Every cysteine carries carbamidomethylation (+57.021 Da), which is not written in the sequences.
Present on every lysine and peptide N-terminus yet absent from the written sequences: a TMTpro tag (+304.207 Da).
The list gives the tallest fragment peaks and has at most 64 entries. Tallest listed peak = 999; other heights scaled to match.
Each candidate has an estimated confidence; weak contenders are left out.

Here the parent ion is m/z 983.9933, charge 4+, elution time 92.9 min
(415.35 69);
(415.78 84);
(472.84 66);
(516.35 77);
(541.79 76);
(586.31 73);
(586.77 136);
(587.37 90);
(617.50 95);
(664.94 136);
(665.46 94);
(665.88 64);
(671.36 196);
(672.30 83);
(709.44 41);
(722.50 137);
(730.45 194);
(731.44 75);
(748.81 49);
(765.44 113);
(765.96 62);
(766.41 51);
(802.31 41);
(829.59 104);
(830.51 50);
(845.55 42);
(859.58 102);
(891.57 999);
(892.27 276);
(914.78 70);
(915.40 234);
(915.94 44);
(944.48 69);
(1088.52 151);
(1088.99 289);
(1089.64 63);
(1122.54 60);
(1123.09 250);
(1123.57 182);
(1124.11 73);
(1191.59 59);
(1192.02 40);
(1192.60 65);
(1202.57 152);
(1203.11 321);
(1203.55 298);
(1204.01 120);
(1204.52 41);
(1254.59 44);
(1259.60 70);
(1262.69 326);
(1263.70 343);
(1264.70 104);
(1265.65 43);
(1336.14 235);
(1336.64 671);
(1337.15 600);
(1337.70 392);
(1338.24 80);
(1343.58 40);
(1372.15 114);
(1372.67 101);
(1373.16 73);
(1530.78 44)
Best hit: ALGALVDSCAPGLCPDWESWDPQKPVDNAR
Confidence: 0.90
Modifications: only the fixed ones; Chemical formula: C160[13C]14H268N42[15N]4O53S2; Explained intensity: 39%; Bond coverage: 11 of 29; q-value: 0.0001; Source protein: Filamin-B (FLNB, O75369); Position in protein: 170-199; Precursor neutral mass: 3931.944 Da; Stretches of unproven order: A1-A4, S8-C9, P11-L13, P15-W20, P22-K24, P25-R30
Fragment ions:
b4 617.50
y9²⁺ 664.94
y6 671.36
y6 13C 672.30
y10²⁺ 722.50
b5 730.45
b5 13C 731.44
b13²⁺ 765.44
y17³⁺ 802.31
b6 829.59
b6 13C 830.51
y20³⁺ 891.57
b7 944.48
y16²⁺ 1122.54
b9 1191.59
y17²⁺ 1202.57
b10 1262.69
y20²⁺ 1336.64
y21²⁺ 1372.15

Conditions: The specimen is from Homo sapiens. Experimental condition: material: cultured cells; mixed conditions: mesothelioma patient-derived cell lines 7T, 8T, 13T and healthy primary control cells. Enzyme: trypsin. MS instrument: Orbitrap Fusion Lumos | fragmentation: CID. Fragments were measured at unit resolution, so match them within 0.5 m/z.